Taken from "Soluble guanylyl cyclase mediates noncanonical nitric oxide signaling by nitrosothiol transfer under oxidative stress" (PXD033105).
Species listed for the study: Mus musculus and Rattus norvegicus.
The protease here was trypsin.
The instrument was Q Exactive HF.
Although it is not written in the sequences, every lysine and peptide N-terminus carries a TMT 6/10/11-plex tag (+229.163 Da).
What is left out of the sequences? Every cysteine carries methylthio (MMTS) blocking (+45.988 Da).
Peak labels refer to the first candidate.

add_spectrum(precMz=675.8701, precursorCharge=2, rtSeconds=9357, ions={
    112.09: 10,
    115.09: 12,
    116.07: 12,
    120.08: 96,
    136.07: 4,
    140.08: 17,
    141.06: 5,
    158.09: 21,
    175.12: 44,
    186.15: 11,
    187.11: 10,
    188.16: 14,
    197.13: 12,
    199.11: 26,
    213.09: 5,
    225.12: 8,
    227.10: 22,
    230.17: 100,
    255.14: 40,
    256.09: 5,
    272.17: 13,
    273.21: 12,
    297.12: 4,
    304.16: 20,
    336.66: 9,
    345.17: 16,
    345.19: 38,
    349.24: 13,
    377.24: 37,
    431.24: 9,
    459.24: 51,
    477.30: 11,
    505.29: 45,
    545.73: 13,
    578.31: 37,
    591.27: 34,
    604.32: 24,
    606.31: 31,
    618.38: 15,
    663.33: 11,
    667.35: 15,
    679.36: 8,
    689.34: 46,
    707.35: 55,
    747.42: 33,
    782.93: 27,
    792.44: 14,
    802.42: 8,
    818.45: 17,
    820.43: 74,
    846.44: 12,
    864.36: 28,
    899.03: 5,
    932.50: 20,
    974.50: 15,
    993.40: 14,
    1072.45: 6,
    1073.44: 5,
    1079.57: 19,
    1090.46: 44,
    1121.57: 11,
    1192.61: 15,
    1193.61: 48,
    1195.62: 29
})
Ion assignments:
175.12  y1+ +R
272.17  y2+ +P
604.32  y5+ +ANF
846.44  y7+ +IE
974.50  y8+ +Q
377.24  b1+ +F
505.29  b2+ +Q
618.38  b3+ +I
747.42  b4+ +E
818.45  b5+ +A
932.50  b6+ +N
1079.57  b7+ +F
158.09  y1-NH3+
255.14  y2-NH3+
349.24  a1+
477.30  a2+
667.35  parent-NH3++
112.09  Imm-R-NH3
120.08  Imm-F
230.17  tag ion
Candidate: FQIEANFPR
Estimated confidence: 99%
Elemental formula: C60[13C]4H96N15[15N]O16; Precursor error: -2.8 ppm; Backbone bonds with an ion: 8 of 8; Order not shown by the fragments: none